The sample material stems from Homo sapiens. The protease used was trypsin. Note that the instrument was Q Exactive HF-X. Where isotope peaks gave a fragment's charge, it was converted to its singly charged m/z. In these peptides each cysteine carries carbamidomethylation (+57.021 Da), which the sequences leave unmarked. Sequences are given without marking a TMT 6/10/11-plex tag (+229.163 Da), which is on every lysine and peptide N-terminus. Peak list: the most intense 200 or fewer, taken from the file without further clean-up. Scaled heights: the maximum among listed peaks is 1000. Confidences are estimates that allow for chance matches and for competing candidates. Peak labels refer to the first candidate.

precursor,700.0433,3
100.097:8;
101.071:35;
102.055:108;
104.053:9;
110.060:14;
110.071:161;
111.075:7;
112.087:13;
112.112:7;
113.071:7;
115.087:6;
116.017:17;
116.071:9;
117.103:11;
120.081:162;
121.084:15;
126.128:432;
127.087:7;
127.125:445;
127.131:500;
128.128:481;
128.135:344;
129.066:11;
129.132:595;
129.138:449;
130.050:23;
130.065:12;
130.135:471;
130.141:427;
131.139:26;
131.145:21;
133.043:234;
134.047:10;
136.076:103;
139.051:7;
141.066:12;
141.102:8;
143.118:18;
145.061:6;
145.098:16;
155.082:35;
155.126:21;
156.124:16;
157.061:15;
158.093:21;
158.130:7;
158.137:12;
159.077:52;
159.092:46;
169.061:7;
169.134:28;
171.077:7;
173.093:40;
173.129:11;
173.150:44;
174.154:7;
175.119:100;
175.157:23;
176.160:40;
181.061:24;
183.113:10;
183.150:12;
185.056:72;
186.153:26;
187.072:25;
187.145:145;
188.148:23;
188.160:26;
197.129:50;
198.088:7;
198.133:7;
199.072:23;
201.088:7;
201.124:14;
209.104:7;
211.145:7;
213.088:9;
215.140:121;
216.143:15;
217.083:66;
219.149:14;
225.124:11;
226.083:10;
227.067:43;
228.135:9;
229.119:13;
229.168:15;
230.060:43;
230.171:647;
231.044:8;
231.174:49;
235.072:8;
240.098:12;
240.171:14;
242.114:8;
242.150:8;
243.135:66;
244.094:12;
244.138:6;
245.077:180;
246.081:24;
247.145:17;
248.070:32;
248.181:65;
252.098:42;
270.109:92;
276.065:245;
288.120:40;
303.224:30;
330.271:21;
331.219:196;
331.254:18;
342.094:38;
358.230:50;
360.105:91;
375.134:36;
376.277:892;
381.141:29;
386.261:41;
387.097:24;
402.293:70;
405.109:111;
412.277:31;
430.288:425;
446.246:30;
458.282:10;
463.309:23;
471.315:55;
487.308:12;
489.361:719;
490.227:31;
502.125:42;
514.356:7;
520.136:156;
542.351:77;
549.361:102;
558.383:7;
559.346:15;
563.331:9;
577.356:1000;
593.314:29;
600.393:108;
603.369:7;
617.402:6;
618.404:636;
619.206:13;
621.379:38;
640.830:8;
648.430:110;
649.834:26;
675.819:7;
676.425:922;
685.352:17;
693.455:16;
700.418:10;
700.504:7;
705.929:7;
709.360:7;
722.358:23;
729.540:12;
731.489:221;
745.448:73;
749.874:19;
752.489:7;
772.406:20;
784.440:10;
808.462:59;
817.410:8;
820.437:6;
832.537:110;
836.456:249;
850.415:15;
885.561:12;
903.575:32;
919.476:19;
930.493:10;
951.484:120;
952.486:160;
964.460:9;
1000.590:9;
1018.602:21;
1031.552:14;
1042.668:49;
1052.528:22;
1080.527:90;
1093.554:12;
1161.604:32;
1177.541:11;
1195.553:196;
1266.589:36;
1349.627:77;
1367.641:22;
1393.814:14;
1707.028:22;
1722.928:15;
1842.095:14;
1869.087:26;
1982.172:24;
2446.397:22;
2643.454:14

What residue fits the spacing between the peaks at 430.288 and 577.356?
Gap 147.068: phenylalanine (F), residue mass 147.068.

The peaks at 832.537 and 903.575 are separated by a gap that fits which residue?
A residue mass of 71.037, that of alanine (A), matches the observed gap of 71.038.

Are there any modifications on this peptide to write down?
No, there is none to report.

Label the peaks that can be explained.
y1 +K = 376.277; y2 +L = 489.361; y3 +E = 618.404; y4 +L = 731.489; y5 +T = 832.537; y6 +A = 903.575; y7 +D = 1018.602; b1 +T = 331.219; b2 +V = 430.288; b3 +F = 577.356; b4 +V = 676.425; b5 +C = 836.456; b6 +D = 951.484; b7 +E = 1080.527; b8 +D = 1195.553; b9 +A = 1266.589; b10 +T = 1367.641; y3-H2O = 600.393; y6-H2O = 885.561; y7-H2O = 1000.590; b2-H2O = 412.277; b3-H2O = 559.346; b8-H2O = 1177.541; b10-H2O = 1349.627; a1 = 303.224; a2 = 402.293; a3 = 549.361; a4 = 648.430; a5 = 808.462; a7 = 1052.528; int AT-CO = 145.098; int AT-H2O = 155.082; int DA-CO = 159.077; int AT = 173.093; int DA = 187.072; int TL-CO = 187.145; int TL-H2O = 197.129; int TL = 215.140; int DE-CO = 217.083; int VF-CO = 219.149; int LE-H2O = 225.124; int DE-H2O = 227.067; int LE = 243.135; int DE = 245.077; int VF = 247.145; int CD-CO = 248.070; int DAT-H2O = 270.109; int CD = 276.065; int DAT = 288.120; int DED-H2O = 342.094; int DED = 360.105; int VCD = 375.134; int CDE-H2O = 387.097; int CDE = 405.109; int CDED = 520.136; immonium E = 102.055; immonium F = 120.081; immonium C(cam) = 133.043; tag ion = 230.171; reporter ion = 126.128; reporter ion = 127.125; reporter ion = 127.131; reporter ion = 128.128; reporter ion = 128.135; reporter ion = 129.132; reporter ion = 129.138; reporter ion = 130.135; reporter ion = 130.141; reporter ion = 131.139; reporter ion = 131.145; immonium F+i = 121.084; immonium C(cam)+i = 134.047; int TL-CO+i = 188.148; int TL-H2O+i = 198.133; int TL+i = 216.143; tag ion+i = 231.174; int LE+i = 244.138; int DE+i = 246.081

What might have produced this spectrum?
TVFVCDEDATLELK
Confidence in the match: near certain, 99%

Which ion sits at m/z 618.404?
The peak at m/z 618.404 belongs to y3, i.e. the last 3 residues (ELK), charge 1+.

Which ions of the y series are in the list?
y1, y2, y3, y4, y5, y6 and y7.

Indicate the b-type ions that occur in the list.
b1, b2, b3, b4, b5, b6, b7, b8, b9 and b10.